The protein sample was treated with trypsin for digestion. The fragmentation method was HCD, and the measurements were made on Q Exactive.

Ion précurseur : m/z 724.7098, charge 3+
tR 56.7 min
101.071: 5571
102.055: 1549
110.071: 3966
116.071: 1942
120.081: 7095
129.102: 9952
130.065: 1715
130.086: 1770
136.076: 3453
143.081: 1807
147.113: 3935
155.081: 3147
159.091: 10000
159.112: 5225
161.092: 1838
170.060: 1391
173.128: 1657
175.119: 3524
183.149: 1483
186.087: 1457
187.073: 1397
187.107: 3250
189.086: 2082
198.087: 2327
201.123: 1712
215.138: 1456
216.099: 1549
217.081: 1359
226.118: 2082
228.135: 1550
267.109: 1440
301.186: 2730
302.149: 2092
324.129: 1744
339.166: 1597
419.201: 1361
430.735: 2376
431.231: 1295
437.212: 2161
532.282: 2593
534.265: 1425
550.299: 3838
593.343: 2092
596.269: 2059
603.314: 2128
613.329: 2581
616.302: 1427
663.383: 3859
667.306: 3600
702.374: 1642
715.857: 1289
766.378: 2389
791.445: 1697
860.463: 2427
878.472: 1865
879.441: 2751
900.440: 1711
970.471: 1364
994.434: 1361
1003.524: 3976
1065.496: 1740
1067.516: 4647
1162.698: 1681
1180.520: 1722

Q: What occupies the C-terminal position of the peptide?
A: Lysine [K].

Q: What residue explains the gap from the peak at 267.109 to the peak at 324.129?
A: They sit 57.020 apart, and that matches glycine (G) (residue mass 57.021).

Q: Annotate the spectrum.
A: 101.071: Imm-Q, 102.055: a1+, 110.071: Imm-H, 120.081: Imm-F, 129.102: y1-H2O+, 130.086: y1-NH3+, 147.113: y1+, 267.109: b2+, 302.149: int. PGF, 324.129: b3+, 419.201: b4-H2O+, 430.735: b8-H2O++, 431.231: b8-NH3++, 437.212: b4+, 532.282: b5-H2O+, 534.265: y10++, 550.299: b5+, 596.269: y5+, 603.314: y6-CH4SO+, 663.383: b6+, 667.306: y6+, 702.374: y7-CH4SO+, 766.378: y7+, 791.445: b7+, 860.463: b8-H2O+, 878.472: b8+, 970.471: y9+, 1003.524: y10-CH4SO+, 1067.516: y10+

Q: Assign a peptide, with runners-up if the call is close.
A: EHGILIQSVQPGFVATNM(ox)SK
Probability: 99%

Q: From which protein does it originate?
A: RH59310p (spidey, Q9W3N1), residues 226 to 245.

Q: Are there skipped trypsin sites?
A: No.